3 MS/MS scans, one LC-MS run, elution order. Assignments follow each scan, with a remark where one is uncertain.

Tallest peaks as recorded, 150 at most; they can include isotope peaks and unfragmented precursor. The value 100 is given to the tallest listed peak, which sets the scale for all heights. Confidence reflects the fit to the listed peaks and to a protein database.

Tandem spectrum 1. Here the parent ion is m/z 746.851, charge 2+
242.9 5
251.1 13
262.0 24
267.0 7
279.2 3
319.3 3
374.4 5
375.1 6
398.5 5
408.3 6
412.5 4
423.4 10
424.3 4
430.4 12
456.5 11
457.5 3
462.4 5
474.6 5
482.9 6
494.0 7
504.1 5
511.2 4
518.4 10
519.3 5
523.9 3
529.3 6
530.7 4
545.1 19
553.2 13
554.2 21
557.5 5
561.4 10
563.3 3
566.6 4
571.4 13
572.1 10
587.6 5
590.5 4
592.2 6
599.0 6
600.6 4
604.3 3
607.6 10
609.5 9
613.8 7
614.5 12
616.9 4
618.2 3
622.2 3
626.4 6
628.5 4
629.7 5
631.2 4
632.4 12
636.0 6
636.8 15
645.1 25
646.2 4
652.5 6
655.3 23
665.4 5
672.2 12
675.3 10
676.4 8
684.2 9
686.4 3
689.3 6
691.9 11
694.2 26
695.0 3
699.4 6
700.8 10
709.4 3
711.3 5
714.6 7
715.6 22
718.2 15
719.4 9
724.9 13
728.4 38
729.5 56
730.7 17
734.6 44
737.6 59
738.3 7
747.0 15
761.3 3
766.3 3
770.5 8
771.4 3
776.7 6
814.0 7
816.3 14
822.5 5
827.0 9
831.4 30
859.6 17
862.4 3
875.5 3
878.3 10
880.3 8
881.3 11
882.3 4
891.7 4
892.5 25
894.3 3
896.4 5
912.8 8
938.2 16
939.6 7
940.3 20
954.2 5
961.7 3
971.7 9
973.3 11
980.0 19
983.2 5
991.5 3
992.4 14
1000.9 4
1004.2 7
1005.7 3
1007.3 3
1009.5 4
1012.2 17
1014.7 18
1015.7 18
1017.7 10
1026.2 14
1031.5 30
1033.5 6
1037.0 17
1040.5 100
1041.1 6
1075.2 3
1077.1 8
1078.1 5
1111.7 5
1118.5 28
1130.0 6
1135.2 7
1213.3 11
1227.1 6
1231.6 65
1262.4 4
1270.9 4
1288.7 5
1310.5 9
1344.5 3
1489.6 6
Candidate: DYAQGVHIM[Oxidation]SLGW 99%
Modified residues: oxidation on M9
Precursor neutral mass: 1491.687 Da
Peptide ends: one end was not made by the enzyme
Interpreted peaks:
| m/z | ion |
|---|---|
| 1231.6 | b11 |
| 737.6 | precursor-H2O²⁺ |
| 1031.5 | b9 |
| 1118.5 | b10 |
| 262.0 | y2 |
| 1015.7 | y9 |
| 859.6 | y7 |
| 251.1 | a2 |
| 430.4 | y7²⁺ |
| 518.4 | b5-NH3 |
| 609.5 | y5 |
| 375.1 | y3 |
| 1288.7 | b12 |
| 462.4 | y4 |
| 279.2 | b2 |

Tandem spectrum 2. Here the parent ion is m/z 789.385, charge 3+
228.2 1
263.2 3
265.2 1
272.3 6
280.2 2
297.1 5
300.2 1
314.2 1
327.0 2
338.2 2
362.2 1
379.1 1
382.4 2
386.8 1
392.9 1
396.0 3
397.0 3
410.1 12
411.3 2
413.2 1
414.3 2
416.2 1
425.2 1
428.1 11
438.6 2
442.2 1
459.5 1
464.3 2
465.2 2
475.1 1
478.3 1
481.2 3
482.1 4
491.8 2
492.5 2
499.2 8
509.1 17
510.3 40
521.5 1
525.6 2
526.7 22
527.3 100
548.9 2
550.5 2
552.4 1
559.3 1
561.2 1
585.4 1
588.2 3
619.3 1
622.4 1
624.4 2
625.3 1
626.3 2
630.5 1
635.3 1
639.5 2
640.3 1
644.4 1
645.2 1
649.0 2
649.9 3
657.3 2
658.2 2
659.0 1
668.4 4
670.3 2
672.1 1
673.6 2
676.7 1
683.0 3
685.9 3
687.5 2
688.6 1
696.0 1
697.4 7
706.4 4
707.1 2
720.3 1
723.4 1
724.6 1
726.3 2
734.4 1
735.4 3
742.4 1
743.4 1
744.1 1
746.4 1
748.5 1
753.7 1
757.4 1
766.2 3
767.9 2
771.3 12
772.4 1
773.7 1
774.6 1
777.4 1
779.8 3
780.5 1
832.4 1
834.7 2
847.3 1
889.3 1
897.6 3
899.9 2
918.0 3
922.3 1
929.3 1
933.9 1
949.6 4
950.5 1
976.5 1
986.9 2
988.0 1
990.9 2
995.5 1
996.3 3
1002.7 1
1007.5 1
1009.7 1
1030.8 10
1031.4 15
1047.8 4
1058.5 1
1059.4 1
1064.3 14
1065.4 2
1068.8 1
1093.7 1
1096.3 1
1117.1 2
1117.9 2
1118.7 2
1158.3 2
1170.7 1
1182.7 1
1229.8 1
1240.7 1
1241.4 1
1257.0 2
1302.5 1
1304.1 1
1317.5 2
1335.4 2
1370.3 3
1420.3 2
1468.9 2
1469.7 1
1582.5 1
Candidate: MVEDISGDAIPELVISM[Oxidation]YDPR 70%
Precursor neutral mass: 2365.133 Da
Interpreted peaks:
| m/z | ion |
|---|---|
| 1031.4 | b10 |
| 697.4 | y5 |
| 272.3 | y2 |
| 668.4 | y11²⁺ |
| 897.6 | y7 |
| 735.4 | b14²⁺ |
| 685.9 | b13²⁺ |
| 588.2 | b5 |
| 996.3 | y8 |
| 550.5 | y4 |

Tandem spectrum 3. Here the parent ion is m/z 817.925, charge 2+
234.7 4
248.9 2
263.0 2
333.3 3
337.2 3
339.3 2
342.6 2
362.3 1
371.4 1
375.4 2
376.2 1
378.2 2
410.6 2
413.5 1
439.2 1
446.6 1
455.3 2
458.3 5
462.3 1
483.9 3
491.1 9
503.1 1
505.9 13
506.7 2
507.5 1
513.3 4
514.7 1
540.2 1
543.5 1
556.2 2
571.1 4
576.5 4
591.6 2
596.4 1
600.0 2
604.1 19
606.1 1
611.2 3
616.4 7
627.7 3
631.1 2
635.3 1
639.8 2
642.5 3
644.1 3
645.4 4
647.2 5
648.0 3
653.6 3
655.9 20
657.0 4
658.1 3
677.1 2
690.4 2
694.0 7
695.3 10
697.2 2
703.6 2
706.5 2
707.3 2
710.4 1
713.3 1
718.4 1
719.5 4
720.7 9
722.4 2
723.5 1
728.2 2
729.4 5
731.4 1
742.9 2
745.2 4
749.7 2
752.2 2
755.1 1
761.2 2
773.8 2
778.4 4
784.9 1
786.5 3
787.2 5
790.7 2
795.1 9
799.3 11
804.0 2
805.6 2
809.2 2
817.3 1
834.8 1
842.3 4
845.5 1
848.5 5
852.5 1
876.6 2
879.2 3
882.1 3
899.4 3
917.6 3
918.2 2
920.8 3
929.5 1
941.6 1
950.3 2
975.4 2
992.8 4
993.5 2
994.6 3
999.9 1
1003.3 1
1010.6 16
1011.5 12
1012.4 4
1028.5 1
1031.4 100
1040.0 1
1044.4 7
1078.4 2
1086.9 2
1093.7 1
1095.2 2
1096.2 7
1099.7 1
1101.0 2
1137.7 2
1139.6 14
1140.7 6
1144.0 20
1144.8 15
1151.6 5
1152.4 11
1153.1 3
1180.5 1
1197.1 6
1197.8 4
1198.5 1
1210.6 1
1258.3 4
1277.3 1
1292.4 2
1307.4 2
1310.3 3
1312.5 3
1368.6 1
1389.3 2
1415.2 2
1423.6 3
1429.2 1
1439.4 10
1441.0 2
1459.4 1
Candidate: no confident match
Precursor neutral mass: 1633.835 Da

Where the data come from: The study covers Acetobacterium wieringae and Anaerotignum neopropionicum DSM 3847. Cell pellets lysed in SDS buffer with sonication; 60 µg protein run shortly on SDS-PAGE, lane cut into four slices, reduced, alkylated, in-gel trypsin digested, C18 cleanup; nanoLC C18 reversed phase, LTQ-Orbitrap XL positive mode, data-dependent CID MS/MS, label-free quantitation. Sample conditions: strain: Acetobacterium wieringae strain JM + Anaerotignum neopropionicum DSM 3847; material: cell pellet; treatment: carbon monoxide with 20 mM acetate; medium: basal medium with 1 mM formate, 0.1 g/L yeast extract, 20 mM acetate, CO/N2/CO2 (50:30:20) headspace; time: day 15; extract: SDS lysate, in-gel trypsin digest; fraction: gel slice 3. Digestion protease: trypsin. Note that fragmentation was by CID. Fragments were measured at unit resolution, so match them within 0.5 m/z.